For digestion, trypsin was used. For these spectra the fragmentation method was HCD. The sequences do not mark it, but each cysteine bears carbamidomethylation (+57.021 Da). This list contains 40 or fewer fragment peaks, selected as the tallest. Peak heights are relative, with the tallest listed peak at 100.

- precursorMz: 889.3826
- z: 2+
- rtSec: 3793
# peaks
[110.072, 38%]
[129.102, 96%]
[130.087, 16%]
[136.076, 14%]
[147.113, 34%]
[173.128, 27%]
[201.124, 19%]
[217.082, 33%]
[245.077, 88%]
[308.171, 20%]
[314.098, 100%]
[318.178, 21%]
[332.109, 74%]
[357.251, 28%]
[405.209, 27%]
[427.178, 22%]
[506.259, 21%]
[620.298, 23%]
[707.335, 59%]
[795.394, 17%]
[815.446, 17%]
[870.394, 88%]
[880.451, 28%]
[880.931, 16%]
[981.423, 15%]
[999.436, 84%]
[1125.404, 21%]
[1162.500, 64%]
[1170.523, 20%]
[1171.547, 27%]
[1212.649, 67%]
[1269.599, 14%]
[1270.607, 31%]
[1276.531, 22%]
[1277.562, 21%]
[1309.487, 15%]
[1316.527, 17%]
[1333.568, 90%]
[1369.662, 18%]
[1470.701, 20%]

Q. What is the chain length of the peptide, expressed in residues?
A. Number of residues: 16.

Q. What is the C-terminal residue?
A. Lysine (K).

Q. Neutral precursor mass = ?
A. Computed: 1776.751 Da. Method: (m/z − 1.00728) × 2.

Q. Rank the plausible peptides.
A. {"DESLGNYEYSNTSGNK": "near certain"}

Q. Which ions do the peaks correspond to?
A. {"314.098": "b3-H2O", "129.102": "y1-H2O", "1333.568": "y12", "870.394": "y8", "245.077": "b2", "999.436": "y9", "332.109": "b3", "1162.500": "y10", "707.335": "y7", "147.113": "y1", "217.082": "a2", "405.209": "y4", "173.128": "internal SL-CO", "620.298": "y6", "1276.531": "y11", "427.178": "b4-H2O", "506.259": "y5", "318.178": "y3", "201.124": "internal SL", "1316.527": "y12-NH3", "130.087": "y1-NH3", "981.423": "y9-H2O", "136.076": "Imm-Y"}

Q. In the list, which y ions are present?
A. y1, y3, y4, y5, y6, y7, y8, y9, y10, y11 and y12.